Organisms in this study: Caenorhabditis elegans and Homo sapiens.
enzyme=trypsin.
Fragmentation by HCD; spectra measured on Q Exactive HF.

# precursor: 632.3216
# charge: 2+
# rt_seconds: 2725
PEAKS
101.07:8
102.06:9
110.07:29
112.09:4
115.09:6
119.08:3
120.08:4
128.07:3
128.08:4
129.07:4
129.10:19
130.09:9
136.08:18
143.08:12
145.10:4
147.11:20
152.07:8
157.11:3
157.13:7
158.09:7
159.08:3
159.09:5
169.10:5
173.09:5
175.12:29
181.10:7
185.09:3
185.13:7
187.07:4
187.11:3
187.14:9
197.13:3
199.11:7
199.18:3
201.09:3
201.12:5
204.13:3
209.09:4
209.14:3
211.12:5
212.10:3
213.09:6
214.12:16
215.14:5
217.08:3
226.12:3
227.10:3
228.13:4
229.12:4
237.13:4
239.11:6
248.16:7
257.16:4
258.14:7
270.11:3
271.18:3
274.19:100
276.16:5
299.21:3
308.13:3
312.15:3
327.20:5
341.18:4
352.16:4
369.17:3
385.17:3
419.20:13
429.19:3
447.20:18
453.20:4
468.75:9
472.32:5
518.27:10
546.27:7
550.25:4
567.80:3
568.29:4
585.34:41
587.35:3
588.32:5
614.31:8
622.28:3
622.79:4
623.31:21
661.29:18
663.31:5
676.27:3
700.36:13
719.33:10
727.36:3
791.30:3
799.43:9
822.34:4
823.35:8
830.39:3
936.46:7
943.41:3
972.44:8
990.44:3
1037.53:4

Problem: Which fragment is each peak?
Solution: 175.12 is y1 +R, 274.19 is y2 +V, 585.34 is y5 +PVD, 700.36 is y6 +D, 799.43 is y7 +V, 468.75 is y8++ +H, 1037.53 is y9 +T, 567.80 is y10++ +P, 227.10 is b2 +EP, 990.44 is b9, 157.11 is y1-H2O, 158.09 is y1-NH3, 257.16 is y2-NH3, 209.09 is b2-H2O, 447.20 is b4-H2O, 546.27 is b5-H2O, 661.29 is b6-H2O, 972.44 is b9-H2O, 102.06 is a1, 199.11 is a2, 623.31 is p-H2O++, 185.09 is DP-CO internal, 197.13 is PV internal, 209.14 is HV-CO internal, 211.12 is TH-CO internal, 213.09 is DP internal, 237.13 is HV internal, 239.11 is TH internal, 312.15 is VDP internal, 352.16 is HVD internal, 110.07 is imm(H), 112.09 is imm(R-NH3)

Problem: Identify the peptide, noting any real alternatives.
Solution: EPTHVDPVDVR
P(correct): 99%

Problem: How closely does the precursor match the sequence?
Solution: m/z (calc) = 632.3200; error = +2.5 ppm.